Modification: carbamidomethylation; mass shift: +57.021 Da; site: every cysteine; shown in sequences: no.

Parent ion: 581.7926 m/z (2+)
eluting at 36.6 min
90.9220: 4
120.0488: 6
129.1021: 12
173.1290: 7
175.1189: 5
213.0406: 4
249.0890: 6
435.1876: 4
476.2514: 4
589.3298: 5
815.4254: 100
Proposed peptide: VTM[+15.9949]PELTAER
How sure: 0.90
Molecular formula: C48H83N13O18S
Monoisotopic mass: 1161.5700 Da
Share of listed intensity explained: 81%
Bonds covered: 4 of 9
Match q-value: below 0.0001
Neutral mass: 1161.571 Da
Stretches of unproven order: V1-M3, P4-E5, T7-E9
Fragment matches: 173.13 -> a2; 175.12 -> y1; 249.09 -> int TM[+15.9949]; 476.25 -> y4; 589.33 -> y5; 815.43 -> y7

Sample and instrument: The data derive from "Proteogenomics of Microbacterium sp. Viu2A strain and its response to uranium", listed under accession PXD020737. Material from Microbacterium sp. was analysed. Recorded for this sample: strain: Viu2A. The protease here was trypsin. Spectrometer: Q Exactive HF.